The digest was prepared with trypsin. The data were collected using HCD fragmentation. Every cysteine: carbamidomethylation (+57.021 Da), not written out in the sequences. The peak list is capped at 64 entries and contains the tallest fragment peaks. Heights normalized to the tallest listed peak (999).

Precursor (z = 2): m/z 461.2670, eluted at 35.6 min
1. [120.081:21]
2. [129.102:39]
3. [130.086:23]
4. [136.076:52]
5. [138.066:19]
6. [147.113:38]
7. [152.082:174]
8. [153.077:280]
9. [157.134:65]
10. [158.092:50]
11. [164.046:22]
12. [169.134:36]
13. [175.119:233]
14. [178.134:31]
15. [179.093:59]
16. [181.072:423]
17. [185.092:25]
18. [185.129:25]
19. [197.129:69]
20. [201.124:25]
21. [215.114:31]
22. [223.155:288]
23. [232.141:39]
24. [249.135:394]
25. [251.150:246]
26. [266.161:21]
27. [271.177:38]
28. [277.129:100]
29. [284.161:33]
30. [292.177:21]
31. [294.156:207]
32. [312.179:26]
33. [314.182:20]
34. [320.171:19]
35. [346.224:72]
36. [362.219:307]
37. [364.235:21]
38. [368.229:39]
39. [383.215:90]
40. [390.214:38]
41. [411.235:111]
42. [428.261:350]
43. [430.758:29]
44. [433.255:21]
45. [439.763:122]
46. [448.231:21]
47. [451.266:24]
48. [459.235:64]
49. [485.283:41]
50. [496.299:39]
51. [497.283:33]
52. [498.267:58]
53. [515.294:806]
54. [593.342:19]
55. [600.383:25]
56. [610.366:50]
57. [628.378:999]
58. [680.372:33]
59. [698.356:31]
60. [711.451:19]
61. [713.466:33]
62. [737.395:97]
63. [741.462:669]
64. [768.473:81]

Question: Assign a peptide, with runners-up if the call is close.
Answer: (carb)-HLLSPVGR (99%)

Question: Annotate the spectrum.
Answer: a1 153.077, y1-NH3 158.092, internal PV-CO 169.134, y1 175.119, b1 181.072, internal SP 185.092, internal PV 197.129, internal LS 201.124, y2-NH3 215.114, y2 232.141, a2 266.161, internal SPV 284.161, b2 294.156, y3-NH3 314.182, y4-NH3 411.235, y4 428.261, y5-H2O 497.283, y5-NH3 498.267, y5 515.294, y6-H2O 610.366, y6 628.378, y7 741.462

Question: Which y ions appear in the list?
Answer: y1, y2, y4, y5, y6 and y7.